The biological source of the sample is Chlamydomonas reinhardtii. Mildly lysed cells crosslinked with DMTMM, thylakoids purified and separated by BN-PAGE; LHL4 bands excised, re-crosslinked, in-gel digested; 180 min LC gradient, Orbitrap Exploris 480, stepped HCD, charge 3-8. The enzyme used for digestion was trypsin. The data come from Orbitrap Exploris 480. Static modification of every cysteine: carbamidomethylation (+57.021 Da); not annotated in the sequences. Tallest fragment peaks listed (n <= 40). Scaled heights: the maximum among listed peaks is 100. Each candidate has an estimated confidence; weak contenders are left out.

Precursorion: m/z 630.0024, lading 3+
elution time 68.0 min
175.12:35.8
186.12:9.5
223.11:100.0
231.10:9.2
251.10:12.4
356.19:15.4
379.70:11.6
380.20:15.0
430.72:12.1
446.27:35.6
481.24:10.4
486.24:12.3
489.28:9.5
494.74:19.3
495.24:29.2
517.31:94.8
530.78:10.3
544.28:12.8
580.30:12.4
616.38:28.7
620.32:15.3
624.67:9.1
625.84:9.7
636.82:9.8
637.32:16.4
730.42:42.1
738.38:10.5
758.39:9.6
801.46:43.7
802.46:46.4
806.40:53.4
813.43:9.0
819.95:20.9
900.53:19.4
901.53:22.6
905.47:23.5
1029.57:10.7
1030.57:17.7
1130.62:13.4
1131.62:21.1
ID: SYKEIHTEVANVASALR
Reliability: 0.99
Modified residues: none; Chemical formula: C82H134N24O27; Calculated monoisotopic mass: 1886.9850 Da; Mass error: +0.2 ppm; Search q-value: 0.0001; Protein: Long-chain-fatty-acid--CoA ligase (CHLRE_13g566650v5, A0A2K3CZB0); Residues: 82-98; Organism: Chlamydomonas reinhardtii; Precursor neutral mass: 1886.985 Da; Order taken from the database: S1-Y2, K3-H6, S14-L16
Fragment matches: 175.12 (y1); 446.27 (y4); 517.31 (y5); 616.38 (y6); 730.42 (y7); 801.46 (y8); 900.53 (y9); 1029.57 (y10); 1130.62 (y11); 251.10 (b2); 758.39 (b6); 379.70 (b6^2); 494.74 (b8^2); 544.28 (b9^2); 636.82 (b11^2); 223.11 (a2); 231.10 (internal TE); 356.19 (internal ANVA); 380.20 (internal EIH); 481.24 (internal EIHT)